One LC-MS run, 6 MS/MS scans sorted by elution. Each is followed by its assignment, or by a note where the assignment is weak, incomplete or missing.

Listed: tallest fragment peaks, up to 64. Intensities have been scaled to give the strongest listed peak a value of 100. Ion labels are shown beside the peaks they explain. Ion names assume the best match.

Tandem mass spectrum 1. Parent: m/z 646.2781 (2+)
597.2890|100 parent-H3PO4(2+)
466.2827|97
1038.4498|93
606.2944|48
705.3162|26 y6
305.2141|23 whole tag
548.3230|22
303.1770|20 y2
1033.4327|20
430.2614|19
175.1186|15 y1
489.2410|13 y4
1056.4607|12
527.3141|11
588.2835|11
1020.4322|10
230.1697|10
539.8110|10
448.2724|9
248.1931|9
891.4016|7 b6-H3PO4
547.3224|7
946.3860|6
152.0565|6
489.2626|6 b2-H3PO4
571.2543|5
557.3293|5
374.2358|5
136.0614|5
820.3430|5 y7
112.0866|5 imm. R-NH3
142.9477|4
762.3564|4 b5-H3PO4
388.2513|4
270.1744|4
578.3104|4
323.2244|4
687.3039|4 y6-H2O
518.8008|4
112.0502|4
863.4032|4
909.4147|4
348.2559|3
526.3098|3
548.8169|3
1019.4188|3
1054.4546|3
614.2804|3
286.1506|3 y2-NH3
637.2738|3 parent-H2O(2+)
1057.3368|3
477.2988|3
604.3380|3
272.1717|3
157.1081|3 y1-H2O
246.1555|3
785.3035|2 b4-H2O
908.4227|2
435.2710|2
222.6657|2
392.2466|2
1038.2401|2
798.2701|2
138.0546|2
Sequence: (tmtpro)-S(ph)DSEGEQR
Match probability: 99%
Other possibilities: n/a

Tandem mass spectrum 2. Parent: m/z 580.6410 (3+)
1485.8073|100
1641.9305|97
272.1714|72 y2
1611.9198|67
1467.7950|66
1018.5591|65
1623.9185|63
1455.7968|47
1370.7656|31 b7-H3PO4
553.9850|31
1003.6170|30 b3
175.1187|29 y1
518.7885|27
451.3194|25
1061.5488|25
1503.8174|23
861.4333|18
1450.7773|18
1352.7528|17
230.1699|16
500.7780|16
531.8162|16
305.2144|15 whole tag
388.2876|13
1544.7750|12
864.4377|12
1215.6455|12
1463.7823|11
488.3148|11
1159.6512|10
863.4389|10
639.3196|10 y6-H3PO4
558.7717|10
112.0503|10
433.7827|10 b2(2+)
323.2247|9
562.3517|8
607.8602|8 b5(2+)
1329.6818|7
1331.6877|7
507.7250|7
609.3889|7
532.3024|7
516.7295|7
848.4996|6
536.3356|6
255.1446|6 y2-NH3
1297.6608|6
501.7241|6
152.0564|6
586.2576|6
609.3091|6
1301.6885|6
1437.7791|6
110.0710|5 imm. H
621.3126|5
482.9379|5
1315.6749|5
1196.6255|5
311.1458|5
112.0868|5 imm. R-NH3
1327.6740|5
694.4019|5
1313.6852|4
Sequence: (tmtpro)-EK(tmtpro)HPNSS(ph)PR
Match probability: 95%
Other possibilities: (tmtpro)-EK(tmtpro)HPNS(ph)SPR (prob. 5%)
The peaks do not settle the modification site.

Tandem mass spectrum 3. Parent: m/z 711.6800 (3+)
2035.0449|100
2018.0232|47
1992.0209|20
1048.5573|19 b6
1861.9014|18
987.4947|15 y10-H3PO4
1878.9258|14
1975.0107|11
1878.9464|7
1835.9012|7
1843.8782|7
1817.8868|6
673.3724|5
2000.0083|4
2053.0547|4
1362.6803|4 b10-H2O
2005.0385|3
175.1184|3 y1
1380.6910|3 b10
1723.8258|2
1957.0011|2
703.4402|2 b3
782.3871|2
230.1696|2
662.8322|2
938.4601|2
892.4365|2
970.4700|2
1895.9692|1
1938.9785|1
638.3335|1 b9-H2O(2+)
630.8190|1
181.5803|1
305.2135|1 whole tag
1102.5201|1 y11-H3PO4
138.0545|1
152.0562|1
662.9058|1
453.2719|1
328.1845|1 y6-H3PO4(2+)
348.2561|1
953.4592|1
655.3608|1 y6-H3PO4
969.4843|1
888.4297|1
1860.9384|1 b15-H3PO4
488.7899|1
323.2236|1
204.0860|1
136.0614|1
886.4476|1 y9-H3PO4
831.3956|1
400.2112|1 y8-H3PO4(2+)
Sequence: (tmtpro)-RLETEDTSGSPS(ph)RASR
Match probability: 35%
Other possibilities: (tmtpro)-RLETEDTSGS(ph)PSRASR (prob. 35%); (tmtpro)-RLETEDTSGSPSRAS(ph)R (prob. 20%)
The peaks do not settle the modification site.

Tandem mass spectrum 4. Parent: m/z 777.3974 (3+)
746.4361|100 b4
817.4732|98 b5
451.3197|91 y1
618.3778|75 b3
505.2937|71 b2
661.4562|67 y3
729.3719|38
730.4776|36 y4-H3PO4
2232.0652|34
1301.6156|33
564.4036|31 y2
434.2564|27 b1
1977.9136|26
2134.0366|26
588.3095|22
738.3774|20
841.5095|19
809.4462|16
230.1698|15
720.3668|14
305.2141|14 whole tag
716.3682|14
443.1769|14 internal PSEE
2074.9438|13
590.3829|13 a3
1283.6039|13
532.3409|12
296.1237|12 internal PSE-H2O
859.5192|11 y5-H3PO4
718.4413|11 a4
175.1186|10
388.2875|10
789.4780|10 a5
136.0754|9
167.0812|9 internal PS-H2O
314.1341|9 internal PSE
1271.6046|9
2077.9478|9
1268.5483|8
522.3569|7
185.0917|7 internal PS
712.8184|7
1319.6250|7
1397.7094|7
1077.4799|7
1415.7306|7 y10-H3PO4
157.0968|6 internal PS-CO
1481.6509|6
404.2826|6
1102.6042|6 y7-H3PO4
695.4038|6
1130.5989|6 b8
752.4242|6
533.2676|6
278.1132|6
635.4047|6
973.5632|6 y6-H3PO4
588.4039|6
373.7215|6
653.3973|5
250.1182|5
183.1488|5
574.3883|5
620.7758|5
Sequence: (tmtpro)-EAIQAPSEENES(ph)PLK(tmtpro)
Match probability: 99%
Other possibilities: n/a

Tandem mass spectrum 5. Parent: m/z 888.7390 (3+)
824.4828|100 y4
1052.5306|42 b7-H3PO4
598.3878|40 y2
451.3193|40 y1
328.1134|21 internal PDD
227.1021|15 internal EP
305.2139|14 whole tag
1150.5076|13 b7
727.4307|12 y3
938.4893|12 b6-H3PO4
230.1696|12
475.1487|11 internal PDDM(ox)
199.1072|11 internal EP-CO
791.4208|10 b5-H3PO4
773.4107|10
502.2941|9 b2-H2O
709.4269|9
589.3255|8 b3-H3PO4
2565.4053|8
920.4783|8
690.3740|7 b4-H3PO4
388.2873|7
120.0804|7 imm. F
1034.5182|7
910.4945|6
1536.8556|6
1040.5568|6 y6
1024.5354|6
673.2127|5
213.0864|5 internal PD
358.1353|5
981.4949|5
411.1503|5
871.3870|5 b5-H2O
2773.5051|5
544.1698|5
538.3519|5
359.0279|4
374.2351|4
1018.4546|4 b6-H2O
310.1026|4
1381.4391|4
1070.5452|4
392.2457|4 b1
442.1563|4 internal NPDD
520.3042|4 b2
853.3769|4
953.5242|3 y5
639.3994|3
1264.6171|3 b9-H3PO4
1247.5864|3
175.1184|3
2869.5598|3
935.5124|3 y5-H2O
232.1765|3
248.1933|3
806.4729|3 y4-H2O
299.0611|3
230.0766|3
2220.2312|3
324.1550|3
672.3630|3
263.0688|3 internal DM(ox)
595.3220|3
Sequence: (tmtpro)-SQS(ph)TTFNPDDM(ox)SEPEFK(tmtpro)
Match probability: 85%
Other possibilities: (tmtpro)-SQST(ph)TFNPDDM(ox)SEPEFK(tmtpro) (prob. 10%)
The peaks do not settle the modification site.

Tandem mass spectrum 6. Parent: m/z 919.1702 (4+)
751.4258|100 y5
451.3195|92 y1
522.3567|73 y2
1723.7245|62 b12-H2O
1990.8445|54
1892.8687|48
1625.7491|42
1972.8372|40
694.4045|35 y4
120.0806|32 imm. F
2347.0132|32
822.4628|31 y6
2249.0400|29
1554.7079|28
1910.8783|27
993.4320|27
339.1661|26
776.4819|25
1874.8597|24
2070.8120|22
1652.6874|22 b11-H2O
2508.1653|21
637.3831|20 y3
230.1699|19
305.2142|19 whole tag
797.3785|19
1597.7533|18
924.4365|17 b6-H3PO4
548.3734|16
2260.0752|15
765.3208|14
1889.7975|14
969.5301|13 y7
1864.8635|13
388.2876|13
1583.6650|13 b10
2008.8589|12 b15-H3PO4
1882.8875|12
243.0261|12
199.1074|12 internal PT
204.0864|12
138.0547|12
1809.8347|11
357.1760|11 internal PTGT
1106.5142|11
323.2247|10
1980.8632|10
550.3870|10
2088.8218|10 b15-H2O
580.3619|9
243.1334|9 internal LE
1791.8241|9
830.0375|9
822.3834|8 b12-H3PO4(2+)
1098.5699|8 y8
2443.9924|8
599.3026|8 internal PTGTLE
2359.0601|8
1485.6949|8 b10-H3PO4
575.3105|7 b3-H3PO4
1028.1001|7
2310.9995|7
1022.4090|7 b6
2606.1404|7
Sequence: (tmtpro)-SNS(ph)FSDEREFSAPST(ph)PTGTLEFAGGDAK(tmtpro)
Match probability: 25%
Other possibilities: (tmtpro)-S(ph)NSFSDEREFSAPST(ph)PTGTLEFAGGDAK(tmtpro) (prob. 10%); (tmtpro)-SNS(ph)FSDEREFSAPS(ph)TPTGTLEFAGGDAK(tmtpro) (prob. 10%); (tmtpro)-SNS(ph)FSDEREFS(ph)APSTPTGTLEFAGGDAK(tmtpro) (prob. 10%); anything else (prob. 45%)
The peaks do not settle the modification site.

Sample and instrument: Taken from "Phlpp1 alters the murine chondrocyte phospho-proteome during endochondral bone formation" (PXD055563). The sample was obtained from Mus musculus. The study asks whether the phosphatases Phlpp1 and Phlpp2 regulate endochondral ossification and how their loss changes chondrocyte signaling. Chondrocytes from wild type, Phlpp1-/-, Phlpp2-/- and Phlpp1/2 double knockout mice were profiled by TMTpro-multiplexed total and phospho-proteomics, alongside transcriptomics. Cell lysis in SDS/TEAB, S-trap trypsin digestion, TMTpro labelling, basic pH fractionation into 12 concatenated fractions; part analysed as total proteome, rest Fe-NTA phosphopeptide enriched; nanoLC C18 120 min gradient, Orbitrap Eclipse DDA. Protein digestion was performed with trypsin.